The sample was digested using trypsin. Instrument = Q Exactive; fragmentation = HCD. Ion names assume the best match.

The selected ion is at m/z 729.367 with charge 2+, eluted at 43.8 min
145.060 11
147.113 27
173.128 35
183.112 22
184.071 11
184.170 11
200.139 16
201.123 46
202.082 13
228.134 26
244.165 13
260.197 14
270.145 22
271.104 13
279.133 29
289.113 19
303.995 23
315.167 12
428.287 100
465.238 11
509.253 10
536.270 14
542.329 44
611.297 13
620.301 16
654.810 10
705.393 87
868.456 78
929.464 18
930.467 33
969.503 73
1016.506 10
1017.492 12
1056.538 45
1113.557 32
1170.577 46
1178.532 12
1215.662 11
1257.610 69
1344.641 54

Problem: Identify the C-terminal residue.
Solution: Lysine [K].

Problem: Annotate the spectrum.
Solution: 147.113 -> y1, 260.197 -> y2, 428.287 -> y4, 542.329 -> y5, 705.393 -> y6, 868.456 -> y7, 969.503 -> y8, 1056.538 -> y9, 1113.557 -> y10, 1170.577 -> y11, 1257.610 -> y12, 1344.641 -> y13, 201.123 -> b2, 620.301 -> y12-18^2+, 183.112 -> b2-18, 270.145 -> b3-18, 173.128 -> a2, 145.060 -> int SG, 184.071 -> int SGG-18, 202.082 -> int SGG, 289.113 -> int SSGG

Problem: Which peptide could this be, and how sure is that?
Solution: ISSGGSTYYNPALK
Posterior probability: 0.99
Competing matches: none

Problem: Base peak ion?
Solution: The m/z 428.287 peak is y4, meaning the last 4 residues (PALK), charge 1+.

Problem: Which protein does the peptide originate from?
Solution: Ig-like domain-containing protein (A0ABI0NJN8), residues 51 to 64.